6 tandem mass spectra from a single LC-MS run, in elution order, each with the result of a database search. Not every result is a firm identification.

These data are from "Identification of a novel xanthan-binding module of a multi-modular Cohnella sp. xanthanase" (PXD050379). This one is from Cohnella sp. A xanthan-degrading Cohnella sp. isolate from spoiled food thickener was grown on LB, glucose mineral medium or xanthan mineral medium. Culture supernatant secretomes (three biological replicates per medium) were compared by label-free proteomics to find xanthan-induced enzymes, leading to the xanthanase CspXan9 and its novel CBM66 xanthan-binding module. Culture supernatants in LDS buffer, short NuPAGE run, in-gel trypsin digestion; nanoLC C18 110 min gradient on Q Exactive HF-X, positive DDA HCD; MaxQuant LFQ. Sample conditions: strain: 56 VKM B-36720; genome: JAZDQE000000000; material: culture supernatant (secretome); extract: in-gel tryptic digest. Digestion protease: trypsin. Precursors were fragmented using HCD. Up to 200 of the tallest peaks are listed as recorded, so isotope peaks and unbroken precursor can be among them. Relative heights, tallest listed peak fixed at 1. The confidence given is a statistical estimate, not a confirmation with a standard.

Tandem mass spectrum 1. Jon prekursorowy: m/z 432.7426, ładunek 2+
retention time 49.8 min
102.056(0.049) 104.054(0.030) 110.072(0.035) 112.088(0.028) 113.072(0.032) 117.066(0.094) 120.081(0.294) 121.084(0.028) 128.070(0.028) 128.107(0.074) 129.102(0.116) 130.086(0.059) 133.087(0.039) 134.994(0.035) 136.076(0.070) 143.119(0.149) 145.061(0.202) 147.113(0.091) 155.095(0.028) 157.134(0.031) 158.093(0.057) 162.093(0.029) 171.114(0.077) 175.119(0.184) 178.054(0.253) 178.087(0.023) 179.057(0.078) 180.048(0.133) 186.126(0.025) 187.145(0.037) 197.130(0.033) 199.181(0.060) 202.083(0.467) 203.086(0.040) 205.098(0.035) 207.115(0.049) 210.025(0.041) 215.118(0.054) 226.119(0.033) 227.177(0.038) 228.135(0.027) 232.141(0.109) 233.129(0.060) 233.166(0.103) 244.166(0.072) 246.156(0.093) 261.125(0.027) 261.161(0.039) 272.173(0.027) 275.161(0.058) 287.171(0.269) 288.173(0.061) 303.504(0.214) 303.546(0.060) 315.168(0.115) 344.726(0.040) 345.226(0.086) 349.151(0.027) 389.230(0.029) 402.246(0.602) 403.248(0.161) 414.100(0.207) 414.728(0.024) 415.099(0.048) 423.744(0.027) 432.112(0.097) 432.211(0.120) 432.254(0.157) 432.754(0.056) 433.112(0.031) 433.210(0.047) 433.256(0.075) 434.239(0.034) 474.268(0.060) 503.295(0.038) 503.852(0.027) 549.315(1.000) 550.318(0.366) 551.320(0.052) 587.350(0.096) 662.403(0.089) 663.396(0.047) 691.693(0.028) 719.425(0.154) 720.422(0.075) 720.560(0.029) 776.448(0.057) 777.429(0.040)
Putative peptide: SGGLLMTGK picked at isotope +1
Certainty: 95%
Lower-ranked matches: nothing close
Elemental formula: C36H66N10O12S
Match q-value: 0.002
Source protein: Glycoside hydrolase family 31 protein (KB449_01340, A0ABT6T9S7)
Protein positions: 207-215
Peaks accounted for:
mz,ion
104.054,M immonium
117.066,a2
130.086,y1-NH3
145.061,b2
147.113,y1
186.126,y2-H2O
202.083,b3
203.086,b3 isotope
275.161,y5++
287.171,y3-H2O
288.173,y3-H2O isotope
315.168,b4
549.315,y5
550.318,y5 isotope
551.320,y5 2nd isotope
662.403,y6
719.425,y7
720.422,y7 isotope
776.448,y8

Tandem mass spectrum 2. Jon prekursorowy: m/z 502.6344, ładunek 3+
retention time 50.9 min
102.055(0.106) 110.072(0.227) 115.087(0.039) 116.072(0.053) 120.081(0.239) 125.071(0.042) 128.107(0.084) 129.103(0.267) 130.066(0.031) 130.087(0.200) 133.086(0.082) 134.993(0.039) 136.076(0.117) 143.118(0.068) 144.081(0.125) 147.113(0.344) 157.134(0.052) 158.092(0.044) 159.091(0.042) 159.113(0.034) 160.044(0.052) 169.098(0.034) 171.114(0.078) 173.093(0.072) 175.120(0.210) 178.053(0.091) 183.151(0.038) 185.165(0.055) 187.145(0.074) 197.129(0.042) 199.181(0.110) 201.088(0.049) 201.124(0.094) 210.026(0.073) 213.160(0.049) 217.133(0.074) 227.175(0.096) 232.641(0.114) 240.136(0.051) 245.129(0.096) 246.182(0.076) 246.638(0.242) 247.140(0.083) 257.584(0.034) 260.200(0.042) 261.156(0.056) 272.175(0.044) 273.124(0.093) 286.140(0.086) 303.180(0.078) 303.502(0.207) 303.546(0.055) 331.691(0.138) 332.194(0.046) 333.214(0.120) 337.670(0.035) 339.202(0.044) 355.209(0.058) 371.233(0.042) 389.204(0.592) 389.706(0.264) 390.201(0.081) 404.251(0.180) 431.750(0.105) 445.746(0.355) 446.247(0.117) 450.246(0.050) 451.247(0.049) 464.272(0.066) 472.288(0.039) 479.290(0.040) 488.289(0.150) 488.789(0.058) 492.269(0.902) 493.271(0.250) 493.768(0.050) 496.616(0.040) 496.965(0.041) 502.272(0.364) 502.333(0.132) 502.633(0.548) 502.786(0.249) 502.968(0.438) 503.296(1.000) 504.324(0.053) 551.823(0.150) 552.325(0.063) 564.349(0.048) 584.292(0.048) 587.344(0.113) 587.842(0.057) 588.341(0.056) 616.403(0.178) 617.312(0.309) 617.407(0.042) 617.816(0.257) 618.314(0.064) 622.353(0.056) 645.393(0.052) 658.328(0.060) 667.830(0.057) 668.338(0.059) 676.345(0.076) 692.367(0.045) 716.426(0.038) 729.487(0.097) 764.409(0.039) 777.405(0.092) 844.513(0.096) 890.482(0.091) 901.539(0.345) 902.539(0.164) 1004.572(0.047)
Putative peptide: (+42.01)-RVGHIGDLIVASVK
Certainty: 80%
Lower-ranked matches: other, probability 20%
Peaks accounted for:
mz,ion
110.072,H immonium
129.103,y1-H2O
130.087,y1-NH3
143.118,IG-CO internal
147.113,y1
171.114,IG internal
185.165,IV-CO internal
199.181,LI-CO internal
213.160,IV internal
227.175,LI internal
246.182,y2
246.638,b4++
247.140,b4++ isotope
286.140,IGD internal
303.180,b5++
331.691,b6++
332.194,b6++ isotope
333.214,y3
355.209,b3
389.204,b7++
389.706,b7++ isotope
404.251,y4
445.746,b8++
446.247,b8++ isotope
464.272,a4
492.269,b4
493.271,b4 isotope
502.633,p+++
502.968,p+++ isotope
551.823,b10++
552.325,b10++ isotope
587.344,b11++
587.842,b11++ isotope
588.341,b11++ 2nd isotope
616.403,y6
617.407,y6 isotope
729.487,y7
777.405,b7
844.513,y8
890.482,b8
901.539,y9
902.539,y9 isotope

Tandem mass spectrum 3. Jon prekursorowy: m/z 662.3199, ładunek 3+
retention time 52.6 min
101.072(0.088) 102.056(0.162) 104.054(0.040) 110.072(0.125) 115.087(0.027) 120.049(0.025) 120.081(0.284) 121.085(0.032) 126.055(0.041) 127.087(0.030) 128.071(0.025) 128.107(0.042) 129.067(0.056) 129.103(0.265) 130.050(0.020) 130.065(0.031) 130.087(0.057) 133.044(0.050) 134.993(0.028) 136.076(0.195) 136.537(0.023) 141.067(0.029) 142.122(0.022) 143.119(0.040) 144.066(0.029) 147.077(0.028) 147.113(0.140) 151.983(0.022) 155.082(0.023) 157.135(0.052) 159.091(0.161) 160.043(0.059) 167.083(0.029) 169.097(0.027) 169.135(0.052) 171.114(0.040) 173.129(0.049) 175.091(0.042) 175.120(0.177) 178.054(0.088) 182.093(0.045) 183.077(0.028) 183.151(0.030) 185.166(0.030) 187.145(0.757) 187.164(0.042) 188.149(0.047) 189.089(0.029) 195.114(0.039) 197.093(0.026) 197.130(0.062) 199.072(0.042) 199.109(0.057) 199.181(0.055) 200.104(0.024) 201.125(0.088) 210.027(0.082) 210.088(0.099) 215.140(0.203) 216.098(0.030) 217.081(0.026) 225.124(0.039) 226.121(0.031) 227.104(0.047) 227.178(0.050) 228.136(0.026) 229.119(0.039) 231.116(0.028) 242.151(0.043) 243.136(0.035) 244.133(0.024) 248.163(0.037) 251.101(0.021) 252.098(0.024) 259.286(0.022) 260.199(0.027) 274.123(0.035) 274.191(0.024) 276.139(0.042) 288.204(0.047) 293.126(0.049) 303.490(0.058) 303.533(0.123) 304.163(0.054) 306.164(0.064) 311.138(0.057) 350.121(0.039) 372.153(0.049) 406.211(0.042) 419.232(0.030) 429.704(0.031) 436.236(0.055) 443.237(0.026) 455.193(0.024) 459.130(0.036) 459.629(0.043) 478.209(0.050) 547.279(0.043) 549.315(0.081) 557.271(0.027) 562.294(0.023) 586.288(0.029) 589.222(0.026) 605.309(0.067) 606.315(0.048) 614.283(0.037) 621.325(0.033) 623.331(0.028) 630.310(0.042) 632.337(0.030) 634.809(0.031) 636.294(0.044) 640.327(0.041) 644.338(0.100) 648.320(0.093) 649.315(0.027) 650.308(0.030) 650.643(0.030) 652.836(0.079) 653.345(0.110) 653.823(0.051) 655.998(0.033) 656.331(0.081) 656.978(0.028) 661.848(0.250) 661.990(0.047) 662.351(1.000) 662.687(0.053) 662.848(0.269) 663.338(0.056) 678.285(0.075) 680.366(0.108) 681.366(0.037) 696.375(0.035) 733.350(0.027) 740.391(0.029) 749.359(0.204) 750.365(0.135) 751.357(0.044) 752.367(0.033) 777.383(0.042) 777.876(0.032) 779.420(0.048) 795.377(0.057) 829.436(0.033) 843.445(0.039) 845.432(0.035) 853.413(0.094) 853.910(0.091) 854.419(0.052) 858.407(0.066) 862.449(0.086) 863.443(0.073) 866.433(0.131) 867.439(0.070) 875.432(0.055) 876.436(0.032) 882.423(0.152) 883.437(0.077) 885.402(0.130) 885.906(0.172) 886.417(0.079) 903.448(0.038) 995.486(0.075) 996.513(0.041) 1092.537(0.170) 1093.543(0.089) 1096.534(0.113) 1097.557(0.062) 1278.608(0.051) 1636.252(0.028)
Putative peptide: TISEM(+15.99)KGEPEWMLNFR picked at isotope +1
Certainty: 99%
Lower-ranked matches: nothing close
Elemental formula: C87H134N22O27S2
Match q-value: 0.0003
Source protein: Fe-S cluster assembly protein SufB (sufB, A0ABT6TD87)
Protein positions: 36-51
Peaks accounted for:
mz,ion
102.056,E immonium
104.054,M immonium
120.081,F immonium
121.085,F immonium isotope
159.091,W immonium
175.120,y1
187.145,a2
188.149,a2 isotope
197.130,b2-H2O
215.140,b2
436.236,y3
549.315,y4
661.990,p+++
680.366,y5
681.366,y5 isotope
777.383,y12++
853.413,y14-CH4SO++
853.910,y14-CH4SO++ isotope
854.419,y14-CH4SO++ 2nd isotope
866.433,y6
867.439,y6 isotope
885.402,y14++
885.906,y14++ isotope
995.486,y7
1092.537,y8
1093.543,y8 isotope
1278.608,y10

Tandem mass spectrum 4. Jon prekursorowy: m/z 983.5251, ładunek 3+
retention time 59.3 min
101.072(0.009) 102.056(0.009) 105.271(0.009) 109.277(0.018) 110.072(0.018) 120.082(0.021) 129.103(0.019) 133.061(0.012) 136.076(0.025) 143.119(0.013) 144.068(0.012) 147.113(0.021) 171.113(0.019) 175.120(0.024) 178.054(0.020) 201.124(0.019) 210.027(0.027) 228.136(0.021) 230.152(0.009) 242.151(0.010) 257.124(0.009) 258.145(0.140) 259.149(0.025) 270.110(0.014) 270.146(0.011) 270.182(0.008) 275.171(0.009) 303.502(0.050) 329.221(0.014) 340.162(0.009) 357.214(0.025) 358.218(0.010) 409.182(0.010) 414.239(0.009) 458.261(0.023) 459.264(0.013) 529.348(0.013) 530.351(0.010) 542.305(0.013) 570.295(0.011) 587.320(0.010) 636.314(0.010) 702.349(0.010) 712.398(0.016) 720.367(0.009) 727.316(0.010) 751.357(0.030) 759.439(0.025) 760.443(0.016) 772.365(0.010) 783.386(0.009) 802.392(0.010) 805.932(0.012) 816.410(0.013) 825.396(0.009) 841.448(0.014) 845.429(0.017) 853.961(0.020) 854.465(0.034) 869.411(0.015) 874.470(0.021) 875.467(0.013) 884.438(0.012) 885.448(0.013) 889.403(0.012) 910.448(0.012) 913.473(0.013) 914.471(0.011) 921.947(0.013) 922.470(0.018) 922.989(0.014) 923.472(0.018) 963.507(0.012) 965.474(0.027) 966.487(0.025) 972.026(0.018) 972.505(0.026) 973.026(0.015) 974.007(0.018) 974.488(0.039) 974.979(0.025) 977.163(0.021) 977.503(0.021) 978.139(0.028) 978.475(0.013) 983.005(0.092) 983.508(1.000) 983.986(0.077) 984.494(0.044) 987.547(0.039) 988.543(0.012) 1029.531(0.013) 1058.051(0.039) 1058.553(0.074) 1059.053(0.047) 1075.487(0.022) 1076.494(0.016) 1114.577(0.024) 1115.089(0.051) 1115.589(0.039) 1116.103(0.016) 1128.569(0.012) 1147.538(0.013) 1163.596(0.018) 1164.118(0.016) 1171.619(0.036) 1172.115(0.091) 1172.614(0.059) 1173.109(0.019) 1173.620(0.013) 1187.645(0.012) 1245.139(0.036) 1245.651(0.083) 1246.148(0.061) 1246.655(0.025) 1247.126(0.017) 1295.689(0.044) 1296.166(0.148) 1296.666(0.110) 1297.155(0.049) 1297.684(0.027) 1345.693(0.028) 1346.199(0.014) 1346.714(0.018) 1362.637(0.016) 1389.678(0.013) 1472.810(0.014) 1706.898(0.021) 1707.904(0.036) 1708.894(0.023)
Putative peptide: SGLVTFN(+0.98)LGDVHPHDVATVLDTEGIAIR picked at isotope +1
Certainty: 85%
Lower-ranked matches: other, probability 15%
Elemental formula: C130H207N35O43
Source protein: Cysteine desulfurase (KB449_07410, A0ABT6TD93)
Protein positions: 330-357
Peaks accounted for:
mz,ion
102.056,E immonium
110.072,H immonium
120.082,F immonium
143.119,GL-CO internal
171.113,GL internal
175.120,y1
201.124,VT internal
230.152,a3
242.151,GIA internal
258.145,b3
259.149,b3 isotope
270.182,GLV internal
329.221,a4
357.214,b4
358.218,b4 isotope
409.182,GDVH internal
458.261,b5
459.264,b5 isotope
529.348,y5
530.351,y5 isotope
587.320,b6-H2O
702.349,b7-H2O
720.367,b7
759.439,y7
760.443,y7 isotope
816.410,b8-NH3
845.429,b16++
853.961,y16++
854.465,y16++ isotope
874.470,y8
875.467,y8 isotope
913.473,y17-H2O++
922.470,y17++
963.507,y18-NH3++
972.026,y18++
977.163,p-H2O+++
977.503,p-H2O+++ isotope
987.547,y9
988.543,y9 isotope
1029.531,y19++
1058.051,y20++
1058.553,y20++ isotope
1059.053,y20++ 2nd isotope
1114.577,y21++
1163.596,y22-NH3++
1172.115,y22++
1172.614,y22++ isotope
1173.109,y22++ 2nd isotope
1173.620,y22++ 3rd isotope
1187.645,y11
1245.651,y23++
1246.148,y23++ isotope
1246.655,y23++ 2nd isotope
1296.166,y24++
1296.666,y24++ isotope
1345.693,y25++
1346.199,y25++ isotope
1472.810,y14
1706.898,y16
1707.904,y16 isotope
1708.894,y16 2nd isotope

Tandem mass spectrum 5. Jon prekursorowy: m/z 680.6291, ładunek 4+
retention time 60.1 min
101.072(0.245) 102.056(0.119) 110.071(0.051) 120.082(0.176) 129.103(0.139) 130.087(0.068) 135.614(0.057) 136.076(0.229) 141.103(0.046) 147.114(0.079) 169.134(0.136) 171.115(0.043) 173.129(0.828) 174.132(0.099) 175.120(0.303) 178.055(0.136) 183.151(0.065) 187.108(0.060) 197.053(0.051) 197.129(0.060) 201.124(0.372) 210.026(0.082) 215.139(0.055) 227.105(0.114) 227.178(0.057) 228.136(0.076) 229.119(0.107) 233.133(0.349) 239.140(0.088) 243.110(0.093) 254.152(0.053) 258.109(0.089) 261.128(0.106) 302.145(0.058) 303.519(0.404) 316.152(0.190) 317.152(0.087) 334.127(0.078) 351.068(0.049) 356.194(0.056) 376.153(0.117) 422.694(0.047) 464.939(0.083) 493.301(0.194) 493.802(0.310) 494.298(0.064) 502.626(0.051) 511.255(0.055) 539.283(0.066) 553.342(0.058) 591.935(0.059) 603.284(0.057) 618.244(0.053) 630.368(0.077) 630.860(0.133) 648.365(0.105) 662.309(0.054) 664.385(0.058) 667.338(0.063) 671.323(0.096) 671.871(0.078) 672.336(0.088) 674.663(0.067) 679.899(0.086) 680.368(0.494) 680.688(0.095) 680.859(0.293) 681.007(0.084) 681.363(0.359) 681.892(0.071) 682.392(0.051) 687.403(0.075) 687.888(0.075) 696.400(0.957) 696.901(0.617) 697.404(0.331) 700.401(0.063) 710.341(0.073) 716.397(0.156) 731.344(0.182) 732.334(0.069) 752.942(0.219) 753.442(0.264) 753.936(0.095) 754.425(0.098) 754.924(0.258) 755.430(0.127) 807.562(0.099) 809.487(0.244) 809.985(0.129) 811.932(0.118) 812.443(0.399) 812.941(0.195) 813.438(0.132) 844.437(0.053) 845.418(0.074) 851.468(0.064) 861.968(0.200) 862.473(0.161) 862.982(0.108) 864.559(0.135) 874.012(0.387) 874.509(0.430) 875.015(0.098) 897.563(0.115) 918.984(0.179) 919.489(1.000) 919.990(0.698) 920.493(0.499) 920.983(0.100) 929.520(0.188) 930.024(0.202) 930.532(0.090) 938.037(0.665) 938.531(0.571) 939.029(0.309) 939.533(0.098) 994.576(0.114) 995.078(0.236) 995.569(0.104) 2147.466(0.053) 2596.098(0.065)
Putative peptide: M(+15.99)LDINQIQEIIPHRQPFLLIDR picked at isotope +1
Certainty: 90%
Lower-ranked matches: nothing close
Elemental formula: C122H200N34O34S
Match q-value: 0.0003
Source protein: 3-hydroxyacyl-[acyl-carrier-protein] dehydratase FabZ (fabZ, A0ABT6TTW0)
Protein positions: 1-22
Peaks accounted for:
mz,ion
101.072,Q immonium
102.056,E immonium
110.071,H immonium
120.082,F immonium
175.120,y1
197.129,b2-CH4SO
233.133,a2
261.128,b2
356.194,INQ internal
376.153,b3
539.283,b5-CH4SO
603.284,b5
687.403,y11-H2O++
687.888,y11-NH3++
696.400,y11++
696.901,y11++ isotope
697.404,y11++ 2nd isotope
731.344,b6
752.942,y12++
753.442,y12++ isotope
809.487,y13++
809.985,y13++ isotope
844.437,b7
874.012,y14++
874.509,y14++ isotope
875.015,y14++ 2nd isotope
929.520,y15-NH3++
930.024,y15-NH3++ isotope
930.532,y15-NH3++ 2nd isotope
938.037,y15++
938.531,y15++ isotope
939.029,y15++ 2nd isotope
939.533,y15++ 3rd isotope
994.576,y16++
995.078,y16++ isotope

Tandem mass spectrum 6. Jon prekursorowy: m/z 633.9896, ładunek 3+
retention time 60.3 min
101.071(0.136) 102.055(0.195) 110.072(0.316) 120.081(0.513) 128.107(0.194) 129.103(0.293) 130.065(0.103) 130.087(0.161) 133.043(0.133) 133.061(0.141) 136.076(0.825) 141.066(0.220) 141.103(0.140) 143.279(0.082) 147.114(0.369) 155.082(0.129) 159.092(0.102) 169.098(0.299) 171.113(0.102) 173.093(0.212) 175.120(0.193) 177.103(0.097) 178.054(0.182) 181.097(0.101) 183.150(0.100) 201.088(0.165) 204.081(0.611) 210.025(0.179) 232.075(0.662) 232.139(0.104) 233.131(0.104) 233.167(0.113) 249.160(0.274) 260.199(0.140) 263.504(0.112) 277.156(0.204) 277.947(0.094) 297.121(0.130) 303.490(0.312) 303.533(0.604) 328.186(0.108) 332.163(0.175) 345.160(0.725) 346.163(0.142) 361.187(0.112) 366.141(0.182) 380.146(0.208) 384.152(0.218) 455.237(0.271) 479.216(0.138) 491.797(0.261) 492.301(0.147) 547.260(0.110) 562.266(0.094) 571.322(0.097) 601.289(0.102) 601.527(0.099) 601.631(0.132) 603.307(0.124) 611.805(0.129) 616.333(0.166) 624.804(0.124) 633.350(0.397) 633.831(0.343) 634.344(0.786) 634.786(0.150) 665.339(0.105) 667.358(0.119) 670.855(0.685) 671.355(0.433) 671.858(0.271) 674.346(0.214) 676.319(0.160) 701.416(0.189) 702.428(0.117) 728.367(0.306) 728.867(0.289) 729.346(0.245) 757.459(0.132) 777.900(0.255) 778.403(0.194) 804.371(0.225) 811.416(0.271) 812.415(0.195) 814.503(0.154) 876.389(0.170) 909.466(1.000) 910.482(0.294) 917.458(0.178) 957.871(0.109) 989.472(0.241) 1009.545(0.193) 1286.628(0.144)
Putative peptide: C(+57.02)ALVDPYAVVHAIEEGR picked at isotope +1
Certainty: 99%
Lower-ranked matches: nothing close
Elemental formula: C83H131N23O26S
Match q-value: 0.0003
Source protein: 2-hydroxyacid dehydrogenase (KB449_26355, A0ABT6TRD4)
Protein positions: 240-256
Peaks accounted for:
mz,ion
102.055,E immonium
110.072,H immonium
133.043,a1
136.076,Y immonium
175.120,y1
181.097,y3++
204.081,a2
232.075,b2
232.139,y2
328.186,LVD internal
332.163,PYA internal
345.160,b3
346.163,b3 isotope
361.187,y3
603.307,y5
667.358,PYAVVH internal
670.855,y12++
671.355,y12++ isotope
671.858,y12++ 2nd isotope
674.346,y6
728.367,y13++
728.867,y13++ isotope
777.900,y14++
778.403,y14++ isotope
811.416,y7
812.415,y7 isotope
910.482,y8
989.472,b9
1009.545,y9